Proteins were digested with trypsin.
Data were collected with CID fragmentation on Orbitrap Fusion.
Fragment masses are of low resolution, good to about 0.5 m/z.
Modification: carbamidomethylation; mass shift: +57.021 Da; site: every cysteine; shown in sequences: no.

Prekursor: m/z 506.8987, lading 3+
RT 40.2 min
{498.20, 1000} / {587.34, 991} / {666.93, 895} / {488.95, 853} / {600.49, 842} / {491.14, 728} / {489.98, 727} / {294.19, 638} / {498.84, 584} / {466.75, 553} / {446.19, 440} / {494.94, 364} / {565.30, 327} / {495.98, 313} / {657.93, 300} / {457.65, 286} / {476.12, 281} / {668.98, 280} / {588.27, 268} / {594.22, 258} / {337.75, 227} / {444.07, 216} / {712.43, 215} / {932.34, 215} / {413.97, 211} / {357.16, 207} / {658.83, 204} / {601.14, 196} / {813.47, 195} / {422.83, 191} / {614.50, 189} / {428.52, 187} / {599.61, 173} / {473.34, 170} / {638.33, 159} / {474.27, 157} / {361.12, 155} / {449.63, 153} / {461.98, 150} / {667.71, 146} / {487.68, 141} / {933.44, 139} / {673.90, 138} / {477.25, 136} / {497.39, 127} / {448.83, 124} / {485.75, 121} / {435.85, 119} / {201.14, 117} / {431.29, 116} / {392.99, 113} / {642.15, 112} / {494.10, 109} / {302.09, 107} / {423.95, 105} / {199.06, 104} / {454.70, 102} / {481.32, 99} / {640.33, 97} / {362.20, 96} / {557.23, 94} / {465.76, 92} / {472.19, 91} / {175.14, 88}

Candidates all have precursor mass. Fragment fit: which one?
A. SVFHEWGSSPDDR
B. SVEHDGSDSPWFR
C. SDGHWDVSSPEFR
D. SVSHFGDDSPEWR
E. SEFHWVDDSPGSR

The answer is D. Ion types: b and y; matched: 4 for A, 7 for B, 5 for C, 12 for D and 2 for E.

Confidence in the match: 99%
Explained peaks: 175.14: y1 | 294.19: y4^2+ | 337.75: y5^2+ | 361.12: y2 | 466.75: b9^2+ | 481.32: y8^2+ | 587.34: y4 | 588.27: y4 isotope | 666.93: y11^2+ | 932.34: b9 | 933.44: b9 isotope